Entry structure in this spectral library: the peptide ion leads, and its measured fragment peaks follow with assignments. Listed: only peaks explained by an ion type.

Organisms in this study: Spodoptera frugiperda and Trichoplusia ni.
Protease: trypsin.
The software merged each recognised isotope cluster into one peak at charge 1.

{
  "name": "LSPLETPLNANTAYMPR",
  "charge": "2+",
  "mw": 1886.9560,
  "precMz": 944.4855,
  "mz": [183.149,211.145,243.134,272.172,280.165,340.187,441.234,566.278,624.318,835.415,852.405,923.439,1037.482,1150.571,1230.592,1247.620,1348.664,1460.688,1477.713,1590.799,1591.813],
  "intensity": [16,12,1,5,5,14,8,2,2,2,5,6,12,4,2,100,22,2,24,2,2],
  "annotation": ["PL-CO internal","PL internal","LE internal","y2","b3-H2O","PLE internal","PLET internal","y4","y11++","y15-H2O++","y7","y8","y9","y10","y11-NH3","y11","y12","y13-NH3","y13","y14","y14 iso1"]
}
Conf.: 98%

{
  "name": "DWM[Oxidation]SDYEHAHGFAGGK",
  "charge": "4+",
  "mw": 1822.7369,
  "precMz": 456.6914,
  "mz": [120.081,129.102,130.086,136.076,147.113,159.091,186.124,203.067,204.134,209.104,261.155,274.119,284.104,302.114,332.193,337.176,350.101,479.265,505.747,536.283,673.341,744.380,881.440,992.472,1173.548,1288.573,1357.592,1375.602],
  "intensity": [21,36,16,54,23,23,12,5,20,14,26,100,14,15,37,15,5,11,17,52,57,59,74,24,72,44,49,34],
  "annotation": ["imm. F","y1-H2O","y1-NH3","imm. Y","y1","imm. W","y2-H2O","SD internal","y2","HA internal","y3","a2","b2-H2O","b2","y4","y7++","M[Oxidation]SD internal","y5","y10++","y6","y7","y8","y9","y10-H2O","y11","y12","y13-H2O","y13"]
}
Conf.: 99%

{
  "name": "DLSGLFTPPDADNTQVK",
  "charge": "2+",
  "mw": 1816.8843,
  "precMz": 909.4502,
  "mz": [120.081,201.123,229.119,240.134,249.124,258.144,355.164,373.171,458.261,468.242,486.254,496.204,589.329,615.316,633.325,704.360,775.395,890.416,987.482,1066.524,1067.511,1084.528,1168.541,1185.587,1332.630],
  "intensity": [2,2,5,1,1,5,10,9,5,1,4,2,5,1,1,1,6,2,9,2,5,100,1,14,8],
  "annotation": ["imm. F","a2","b2","LSG-H2O internal","FT internal","LSG internal","b4-H2O","b4","y4-NH3","b5-H2O","b5","PPDAD internal","y5","b6-H2O","b6","y6","y7","y8","y9","y10-H2O","y10-NH3","y10","y11-NH3","y11","y12"]
}
Conf.: 98%

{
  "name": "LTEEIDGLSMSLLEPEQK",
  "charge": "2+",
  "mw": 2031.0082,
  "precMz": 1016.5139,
  "mz": [197.128,215.139,227.103,231.097,241.082,258.145,259.094,275.172,326.171,344.188,355.161,360.143,473.227,501.267,612.296,630.315,743.395,758.351,940.460,943.507,1074.553,1161.583,1446.708],
  "intensity": [8,7,7,6,5,5,7,14,20,4,7,8,15,100,7,8,6,5,5,17,7,23,15],
  "annotation": ["b2-H2O","b2","EP internal","TE internal","EE-H2O internal","y2-NH3","EE internal","y2","b3-H2O","b3","PEQ internal","TEE internal","b4","y4","y5-H2O","y5","y6","b7","b9-H2O","y8","y9","y10","y13"]
}
Conf.: 99%